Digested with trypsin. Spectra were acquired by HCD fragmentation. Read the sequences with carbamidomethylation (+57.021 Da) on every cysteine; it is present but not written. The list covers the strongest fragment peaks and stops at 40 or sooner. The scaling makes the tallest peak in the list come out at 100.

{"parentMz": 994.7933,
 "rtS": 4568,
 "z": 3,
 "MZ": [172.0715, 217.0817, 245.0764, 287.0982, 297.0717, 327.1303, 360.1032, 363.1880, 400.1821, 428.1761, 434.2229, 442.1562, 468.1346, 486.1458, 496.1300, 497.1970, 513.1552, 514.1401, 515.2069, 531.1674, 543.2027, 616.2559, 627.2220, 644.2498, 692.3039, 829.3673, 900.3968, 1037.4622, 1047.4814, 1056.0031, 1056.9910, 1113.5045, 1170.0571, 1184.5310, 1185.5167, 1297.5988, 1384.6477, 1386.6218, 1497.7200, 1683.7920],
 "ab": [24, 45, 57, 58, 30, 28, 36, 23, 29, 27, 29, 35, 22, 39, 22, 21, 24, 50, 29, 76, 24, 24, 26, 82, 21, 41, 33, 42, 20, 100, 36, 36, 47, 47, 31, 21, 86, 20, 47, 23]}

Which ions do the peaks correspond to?
1056.0031: y19^2
1384.6477: y12
644.2498: b6
531.1674: b5
287.0982: int. DGN
245.0764: b2
514.1401: b5-NH3
1184.5310: y10
1497.7200: y13
1170.0571: y21^2
217.0817: a2
1037.4622: y9
829.3673: y7
360.1032: b3
442.1562: int. DPDN
900.3968: y8
515.2069: int. PDNTS
400.1821: int. DGNI
434.2229: y4
327.1303: int. PDN
428.1761: int. PDNT
627.2220: b6-NH3
616.2559: a6
513.1552: b5-H2O
172.0715: int. GN
363.1880: y3
692.3039: y6
1047.4814: y19-NH3^2

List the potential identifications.
DEDGNILDPDNTSVISLFHAHEEATDK
Assignment confidence: confident

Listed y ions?
y3, y4, y6, y7, y8, y9, y10, y12, y13, y19 and y21.